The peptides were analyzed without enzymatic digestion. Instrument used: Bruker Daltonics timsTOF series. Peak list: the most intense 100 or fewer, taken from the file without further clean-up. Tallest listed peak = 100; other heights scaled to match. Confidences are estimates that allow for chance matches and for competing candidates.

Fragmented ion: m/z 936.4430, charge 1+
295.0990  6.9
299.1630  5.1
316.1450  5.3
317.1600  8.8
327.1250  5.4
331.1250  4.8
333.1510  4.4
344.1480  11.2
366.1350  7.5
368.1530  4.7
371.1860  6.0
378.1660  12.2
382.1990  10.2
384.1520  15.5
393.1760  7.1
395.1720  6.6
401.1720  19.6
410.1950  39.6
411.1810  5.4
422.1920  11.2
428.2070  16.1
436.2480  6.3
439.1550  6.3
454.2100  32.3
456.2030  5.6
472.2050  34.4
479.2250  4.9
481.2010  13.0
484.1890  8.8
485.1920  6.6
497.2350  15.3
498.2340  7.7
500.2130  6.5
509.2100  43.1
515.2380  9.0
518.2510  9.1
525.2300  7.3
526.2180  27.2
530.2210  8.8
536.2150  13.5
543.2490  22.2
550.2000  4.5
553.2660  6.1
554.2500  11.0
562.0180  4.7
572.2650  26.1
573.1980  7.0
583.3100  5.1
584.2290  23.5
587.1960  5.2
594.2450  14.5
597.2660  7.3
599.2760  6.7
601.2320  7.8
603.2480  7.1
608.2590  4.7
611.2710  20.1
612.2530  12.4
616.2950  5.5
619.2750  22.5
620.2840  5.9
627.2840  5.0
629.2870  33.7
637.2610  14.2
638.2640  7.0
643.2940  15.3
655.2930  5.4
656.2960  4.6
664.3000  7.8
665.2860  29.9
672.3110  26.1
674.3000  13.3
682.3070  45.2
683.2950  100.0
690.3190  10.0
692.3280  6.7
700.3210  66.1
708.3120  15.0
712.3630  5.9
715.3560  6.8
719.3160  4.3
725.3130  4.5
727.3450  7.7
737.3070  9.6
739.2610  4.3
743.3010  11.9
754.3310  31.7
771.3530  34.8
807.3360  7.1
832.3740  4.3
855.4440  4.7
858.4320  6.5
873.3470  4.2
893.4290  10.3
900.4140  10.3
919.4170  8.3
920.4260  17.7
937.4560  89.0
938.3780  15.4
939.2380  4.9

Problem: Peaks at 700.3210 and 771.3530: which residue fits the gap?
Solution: Difference 71.0320, in line with alanine (A) (residue mass 71.0371).

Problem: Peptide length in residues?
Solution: 9 amino acid residues.

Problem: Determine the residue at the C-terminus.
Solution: Phenylalanine (F)

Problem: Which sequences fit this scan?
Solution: {"EVAQSNAAF": 0.99}

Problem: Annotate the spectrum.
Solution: 422.19 -> y4, 509.21 -> y5, 637.26 -> y6, 708.31 -> y7, 428.21 -> b4, 515.24 -> b5, 629.29 -> b6, 700.32 -> b7, 771.35 -> b8, 619.28 -> y6-H2O, 690.32 -> y7-H2O, 410.20 -> b4-H2O, 411.18 -> b4-NH3, 497.24 -> b5-H2O, 611.27 -> b6-H2O, 612.25 -> b6-NH3, 682.31 -> b7-H2O, 683.30 -> b7-NH3, 754.33 -> b8-NH3, 672.31 -> a7, 919.42 -> parent-NH3, 299.16 -> int VAQ, 344.15 -> int SNAA, 401.17 -> int AQSN, 498.23 -> b5-H2O 13C, 620.28 -> y6-H2O 13C, 638.26 -> y6 13C

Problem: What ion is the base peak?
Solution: It is b7-NH3 at m/z 683.2950: the first 7 residues (EVAQSNA), charge 1+ after loss of ammonia.

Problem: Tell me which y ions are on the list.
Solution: y4, y5, y6 and y7.